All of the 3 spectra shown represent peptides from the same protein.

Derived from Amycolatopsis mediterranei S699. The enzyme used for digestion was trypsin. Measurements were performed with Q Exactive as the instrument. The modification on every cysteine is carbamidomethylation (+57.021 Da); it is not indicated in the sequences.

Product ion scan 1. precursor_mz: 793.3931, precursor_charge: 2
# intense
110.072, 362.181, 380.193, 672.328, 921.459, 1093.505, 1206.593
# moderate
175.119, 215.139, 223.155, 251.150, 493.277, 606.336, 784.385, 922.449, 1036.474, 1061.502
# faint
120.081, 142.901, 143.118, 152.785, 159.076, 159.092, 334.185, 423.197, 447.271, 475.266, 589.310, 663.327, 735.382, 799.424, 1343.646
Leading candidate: EIHLGDWENGLFR
Conf.: very strong
Interpreted peaks: y1 (175.119); y5 (606.336); y6 (735.382); y7 (921.459); y9 (1093.505); y10 (1206.593); y11 (1343.646); y11^2 (672.328); b3 (380.193); b4 (493.277); y5-NH3 (589.310); y11-H2O^2 (663.327); b3-H2O (362.181); b4-H2O (475.266); a2 (215.139); prec-H2O^2 (784.385); internal IH-CO (223.155); internal IH (251.150); internal HLGD (423.197); imm(H) (110.072); imm(F) (120.081); imm(W) (159.092)

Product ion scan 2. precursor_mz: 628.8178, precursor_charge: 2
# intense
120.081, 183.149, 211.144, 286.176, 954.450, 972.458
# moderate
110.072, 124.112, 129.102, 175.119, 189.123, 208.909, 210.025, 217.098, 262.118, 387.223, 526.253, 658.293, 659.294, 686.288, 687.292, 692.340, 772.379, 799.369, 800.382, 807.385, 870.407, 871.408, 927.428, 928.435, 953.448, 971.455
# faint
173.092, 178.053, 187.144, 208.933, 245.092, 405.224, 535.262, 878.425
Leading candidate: FNDTAHLATPLG
Conf.: very strong
Interpreted peaks: y2 (189.123); y3 (286.176); y4 (387.223); b2 (262.118); b6 (686.288); b7 (799.369); b8 (870.407); b9 (971.455); b2-NH3 (245.092); b9-H2O (953.448); a6 (658.293); internal TA (173.092); internal PL-CO (183.149); internal PL (211.144); imm(H) (110.072); imm(F) (120.081)

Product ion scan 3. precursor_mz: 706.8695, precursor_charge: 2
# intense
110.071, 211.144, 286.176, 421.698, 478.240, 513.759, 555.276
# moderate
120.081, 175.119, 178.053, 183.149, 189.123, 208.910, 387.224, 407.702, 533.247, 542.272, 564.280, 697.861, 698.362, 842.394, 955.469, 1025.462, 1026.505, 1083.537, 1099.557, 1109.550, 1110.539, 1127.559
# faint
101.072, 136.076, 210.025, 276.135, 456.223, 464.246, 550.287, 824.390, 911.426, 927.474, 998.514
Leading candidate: RFNDTAHLATPLG
Conf.: very strong
Interpreted peaks: y2 (189.123); y3 (286.176); y4 (387.224); y11 (1109.550); y11^2 (555.276); b4 (533.247); b7 (842.394); b7^2 (421.698); b8 (955.469); b8^2 (478.240); b9 (1026.505); b9^2 (513.759); b10 (1127.559); b10^2 (564.280); b7-H2O (824.390); b10-NH3 (1110.539); a8 (927.474); a9 (998.514); a10 (1099.557); prec-H2O^2 (697.861); prec-NH3^2 (698.362); internal PL-CO (183.149); internal PL (211.144); imm(H) (110.071); imm(F) (120.081)

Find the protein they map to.
Phosphoglycerate mutase (RAM_31260, A0A9R0P1P7).

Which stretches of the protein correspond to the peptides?
EIHLGDWENGLFR (106-118), RFNDTAHLATPLG (216-228), FNDTAHLATPLG (217-228).

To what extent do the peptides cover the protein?
Of the 228 residues in the protein, the peptides cover 26, or 11%.